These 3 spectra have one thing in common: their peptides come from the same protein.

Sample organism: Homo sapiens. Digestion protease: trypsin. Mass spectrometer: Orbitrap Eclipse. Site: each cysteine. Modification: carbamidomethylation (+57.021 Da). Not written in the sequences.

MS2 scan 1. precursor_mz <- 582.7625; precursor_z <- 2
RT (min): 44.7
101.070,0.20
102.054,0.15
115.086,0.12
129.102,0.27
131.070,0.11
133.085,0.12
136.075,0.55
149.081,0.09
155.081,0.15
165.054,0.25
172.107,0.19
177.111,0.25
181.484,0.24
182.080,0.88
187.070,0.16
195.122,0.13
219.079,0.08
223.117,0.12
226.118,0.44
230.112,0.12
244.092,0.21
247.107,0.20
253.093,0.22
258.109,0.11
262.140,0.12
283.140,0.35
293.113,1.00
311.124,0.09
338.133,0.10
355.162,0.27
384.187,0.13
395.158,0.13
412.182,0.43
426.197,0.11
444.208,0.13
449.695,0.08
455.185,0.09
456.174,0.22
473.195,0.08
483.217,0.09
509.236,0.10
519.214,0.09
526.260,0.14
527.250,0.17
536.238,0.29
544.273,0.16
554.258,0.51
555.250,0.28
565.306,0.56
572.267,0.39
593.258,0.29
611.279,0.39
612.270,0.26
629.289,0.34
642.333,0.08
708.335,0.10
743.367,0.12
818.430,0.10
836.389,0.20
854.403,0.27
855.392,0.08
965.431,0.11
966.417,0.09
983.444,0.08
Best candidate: QTGEGVGPQEY
Chance of being right: 99%
Explained peaks:
m/z 182.080: y1
m/z 311.124: y2
m/z 536.238: y4
m/z 593.258: y5
m/z 230.112: b2
m/z 473.195: b5
m/z 572.267: b6
m/z 629.289: b7
m/z 854.403: b9
m/z 983.444: b10
m/z 293.113: y2-H2O
m/z 519.214: y4-NH3
m/z 455.185: b5-H2O
m/z 456.174: b5-NH3
m/z 554.258: b6-H2O
m/z 555.250: b6-NH3
m/z 611.279: b7-H2O
m/z 612.270: b7-NH3
m/z 708.335: b8-H2O
m/z 836.389: b9-H2O
m/z 965.431: b10-H2O
m/z 966.417: b10-NH3
m/z 101.070: a1
m/z 544.273: a6
m/z 155.081: int(GP)
m/z 187.070: int(GE)
m/z 226.118: int(PQ)
m/z 244.092: int(GEG)
m/z 258.109: int(QE)
m/z 283.140: int(GPQ)
m/z 355.162: int(PQE)
m/z 412.182: int(GPQE)
m/z 102.054: immonium E
m/z 136.075: immonium Y

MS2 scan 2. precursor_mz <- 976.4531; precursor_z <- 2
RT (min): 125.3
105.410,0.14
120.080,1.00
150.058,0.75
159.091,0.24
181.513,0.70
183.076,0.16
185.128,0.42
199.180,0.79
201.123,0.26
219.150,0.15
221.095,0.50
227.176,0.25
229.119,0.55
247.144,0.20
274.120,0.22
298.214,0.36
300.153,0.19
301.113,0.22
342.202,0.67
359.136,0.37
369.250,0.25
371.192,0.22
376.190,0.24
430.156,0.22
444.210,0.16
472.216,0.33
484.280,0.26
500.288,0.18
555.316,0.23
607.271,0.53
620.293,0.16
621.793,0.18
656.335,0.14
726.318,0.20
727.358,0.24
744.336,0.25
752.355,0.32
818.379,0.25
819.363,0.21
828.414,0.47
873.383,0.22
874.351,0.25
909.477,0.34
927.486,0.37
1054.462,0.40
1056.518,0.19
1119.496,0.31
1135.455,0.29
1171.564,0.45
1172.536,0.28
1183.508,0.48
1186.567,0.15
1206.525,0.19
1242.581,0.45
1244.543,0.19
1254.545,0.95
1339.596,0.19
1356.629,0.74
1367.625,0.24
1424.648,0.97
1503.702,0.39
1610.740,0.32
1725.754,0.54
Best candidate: LALADAGDTVEDANFVEAM
Chance of being right: 99%
Explained peaks:
m/z 150.058: y1
m/z 221.095: y2
m/z 185.128: b2
m/z 298.214: b3
m/z 369.250: b4
m/z 484.280: b5
m/z 555.316: b6
m/z 727.358: b8
m/z 828.414: b9
m/z 927.486: b10
m/z 1056.518: b11
m/z 1171.564: b12
m/z 1242.581: b13
m/z 1356.629: b14
m/z 1503.702: b15
m/z 909.477: b10-H2O
m/z 1339.596: b14-NH3
m/z 301.113: int(DAN)
m/z 371.192: int(ALAD)
m/z 376.190: int(FVE)
m/z 430.156: int(EDAN)
m/z 120.080: immonium F

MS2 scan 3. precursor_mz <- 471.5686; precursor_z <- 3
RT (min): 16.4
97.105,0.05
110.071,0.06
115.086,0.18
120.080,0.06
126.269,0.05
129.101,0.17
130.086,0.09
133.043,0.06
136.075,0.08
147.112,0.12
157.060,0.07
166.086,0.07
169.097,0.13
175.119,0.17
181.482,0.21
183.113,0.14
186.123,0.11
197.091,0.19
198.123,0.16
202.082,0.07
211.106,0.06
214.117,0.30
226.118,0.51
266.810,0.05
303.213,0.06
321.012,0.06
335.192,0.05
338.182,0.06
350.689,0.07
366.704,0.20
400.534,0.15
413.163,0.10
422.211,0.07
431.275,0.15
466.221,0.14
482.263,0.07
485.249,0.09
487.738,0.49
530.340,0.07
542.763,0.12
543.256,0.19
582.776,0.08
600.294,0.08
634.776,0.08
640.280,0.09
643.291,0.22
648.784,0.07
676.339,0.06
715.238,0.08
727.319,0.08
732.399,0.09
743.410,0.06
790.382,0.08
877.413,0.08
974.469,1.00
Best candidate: VNPQPSNGHFSTK
Chance of being right: 99%
Explained peaks:
m/z 147.112: y1
m/z 335.192: y3
m/z 482.263: y4
m/z 676.339: y6
m/z 790.382: y7
m/z 877.413: y8
m/z 974.469: y9
m/z 487.738: y9 2+
m/z 600.294: y11 2+
m/z 214.117: b2
m/z 466.221: b9 2+
m/z 129.101: y1-H2O
m/z 130.086: y1-NH3
m/z 542.763: y10-H2O 2+
m/z 543.256: y10-NH3 2+
m/z 197.091: b2-NH3
m/z 186.123: a2
m/z 198.123: int(PQ-CO)
m/z 202.082: int(SN)
m/z 226.118: int(PQ)
m/z 640.280: int(PSNGHF)
m/z 110.071: immonium H
m/z 120.080: immonium F

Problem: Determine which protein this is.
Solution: Leucine--tRNA ligase, cytoplasmic (LARS1, Q9P2J5).

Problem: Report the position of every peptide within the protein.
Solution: QTGEGVGPQEY (254-264), LALADAGDTVEDANFVEAM (741-759), VNPQPSNGHFSTK (1072-1084).

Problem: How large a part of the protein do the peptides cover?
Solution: 43 of its 1176 residues (4%).